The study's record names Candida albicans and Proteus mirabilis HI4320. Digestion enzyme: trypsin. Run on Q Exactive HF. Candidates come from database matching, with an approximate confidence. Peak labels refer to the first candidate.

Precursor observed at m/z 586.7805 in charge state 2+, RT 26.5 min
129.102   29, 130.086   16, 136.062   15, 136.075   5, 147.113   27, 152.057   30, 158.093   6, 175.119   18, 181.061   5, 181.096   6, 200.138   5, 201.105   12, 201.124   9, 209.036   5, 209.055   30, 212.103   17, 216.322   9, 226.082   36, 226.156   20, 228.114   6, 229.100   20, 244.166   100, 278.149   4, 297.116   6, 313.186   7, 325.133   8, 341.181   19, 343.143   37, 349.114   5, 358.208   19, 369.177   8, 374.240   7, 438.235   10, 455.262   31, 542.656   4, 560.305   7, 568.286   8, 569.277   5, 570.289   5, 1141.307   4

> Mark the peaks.
y1 147.113
y3 374.240
y5 560.305
b2 226.082
b3 297.116
y1-H2O 129.102
y1-NH3 130.086
b2-NH3 209.055

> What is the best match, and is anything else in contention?
(-17.03)-QNANTTADNLK, probability 99%

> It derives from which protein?
Lipoprotein (PMI0250, B4EUI6, Proteus mirabilis), residues 156 to 166.

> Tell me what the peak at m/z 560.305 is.
The ion observed at m/z 560.305 is y5. It represents the last 5 residues (ADNLK), charge 1+.

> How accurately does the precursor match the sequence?
Referenced to the computed m/z of 586.7807, the error is -0.4 ppm.

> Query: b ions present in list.
b2 and b3.